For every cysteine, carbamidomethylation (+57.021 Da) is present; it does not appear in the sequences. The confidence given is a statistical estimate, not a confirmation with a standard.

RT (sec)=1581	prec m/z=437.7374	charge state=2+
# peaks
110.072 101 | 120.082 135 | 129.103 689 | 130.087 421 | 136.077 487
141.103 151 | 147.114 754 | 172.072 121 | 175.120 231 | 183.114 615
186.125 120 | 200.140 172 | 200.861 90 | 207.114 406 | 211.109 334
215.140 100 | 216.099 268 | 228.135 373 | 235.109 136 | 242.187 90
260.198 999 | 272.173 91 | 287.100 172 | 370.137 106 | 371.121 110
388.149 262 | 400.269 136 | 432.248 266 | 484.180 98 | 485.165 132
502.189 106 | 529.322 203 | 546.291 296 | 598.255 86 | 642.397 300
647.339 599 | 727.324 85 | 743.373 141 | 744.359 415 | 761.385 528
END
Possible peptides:
  LNTNGDIK: 0.99
Modified residues: none | Mass error: +5.3 ppm | Intensity explained: 64% | Cleavages seen: 6 of 7 | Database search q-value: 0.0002 | Protein: Ecm33p (ECM33, A0A1D8PCY4) | Protein positions: 342-349 | Taxon: Candida albicans | Residues the ladder does not order: G5-D6
Marked peaks:
ion	m/z
y1+	147.11
y2+	260.20
y4+	432.25
y5+	546.29
y6+	647.34
y7+	761.39
b2+	228.14
y1-H2O+	129.10
y1-NH3+	130.09
y2-H2O+	242.19
y7-H2O+	743.37
y7-NH3+	744.36
b2-NH3+	211.11
b6-NH3+	598.26
a2+	200.14
internal NG	172.07
internal NT	216.10
internal NGD	287.10
internal TNGD	388.15

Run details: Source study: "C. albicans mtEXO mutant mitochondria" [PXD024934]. The sample was prepared from Candida albicans. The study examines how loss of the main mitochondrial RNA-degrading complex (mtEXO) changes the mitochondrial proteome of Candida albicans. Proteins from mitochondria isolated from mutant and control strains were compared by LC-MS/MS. Sample conditions: material: isolated mitochondria; extract: FASP trypsin digest. Digested with trypsin. Recorded with HCD fragmentation (instrument: LTQ Orbitrap Elite).